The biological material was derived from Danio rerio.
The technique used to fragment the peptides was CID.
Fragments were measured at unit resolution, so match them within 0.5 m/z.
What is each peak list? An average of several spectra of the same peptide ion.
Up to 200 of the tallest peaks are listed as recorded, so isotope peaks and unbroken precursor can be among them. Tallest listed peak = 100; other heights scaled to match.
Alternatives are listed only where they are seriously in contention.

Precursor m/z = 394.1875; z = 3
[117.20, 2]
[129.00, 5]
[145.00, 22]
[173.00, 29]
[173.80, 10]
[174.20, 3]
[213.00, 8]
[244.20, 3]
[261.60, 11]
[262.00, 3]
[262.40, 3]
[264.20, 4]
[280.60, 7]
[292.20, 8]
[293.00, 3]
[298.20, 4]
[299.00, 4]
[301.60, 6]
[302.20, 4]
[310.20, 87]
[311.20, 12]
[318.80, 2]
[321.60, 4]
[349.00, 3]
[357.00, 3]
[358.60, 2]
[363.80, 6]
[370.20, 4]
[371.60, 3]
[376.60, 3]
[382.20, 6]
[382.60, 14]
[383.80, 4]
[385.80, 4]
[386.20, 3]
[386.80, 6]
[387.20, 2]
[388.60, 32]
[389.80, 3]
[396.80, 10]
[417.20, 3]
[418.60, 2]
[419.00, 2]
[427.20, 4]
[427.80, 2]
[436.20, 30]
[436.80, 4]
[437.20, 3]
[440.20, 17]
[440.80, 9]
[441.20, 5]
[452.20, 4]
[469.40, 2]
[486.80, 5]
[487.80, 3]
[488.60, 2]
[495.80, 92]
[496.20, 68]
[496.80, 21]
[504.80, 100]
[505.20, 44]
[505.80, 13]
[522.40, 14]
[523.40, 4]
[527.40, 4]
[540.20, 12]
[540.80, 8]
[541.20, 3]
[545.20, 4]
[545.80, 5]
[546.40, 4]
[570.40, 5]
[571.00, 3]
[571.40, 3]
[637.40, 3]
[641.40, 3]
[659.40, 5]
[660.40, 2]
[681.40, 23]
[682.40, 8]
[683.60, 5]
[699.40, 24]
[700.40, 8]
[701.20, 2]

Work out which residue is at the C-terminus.
Lysine (K)

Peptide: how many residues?
The peptide is 10 residues long.

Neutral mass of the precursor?
1179.541 Da, calculated as (m/z − 1.00728) × 3.

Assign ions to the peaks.
145.00 -> a2; 173.00 -> b2; 261.60 -> y4++; 292.20 -> y2-H2O; 302.20 -> b3; 310.20 -> y2; 382.60 -> y6++; 388.60 -> parent-H2O+++; 417.20 -> b4; 436.20 -> b8++; 440.20 -> y7++; 504.80 -> y8++; 522.40 -> y4; 523.40 -> y4 M+1; 540.20 -> y9++; 545.20 -> b5; 659.40 -> b6; 660.40 -> b6 M+1

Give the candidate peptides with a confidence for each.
{"TAEDKNPDYK": "near certain, 99%"}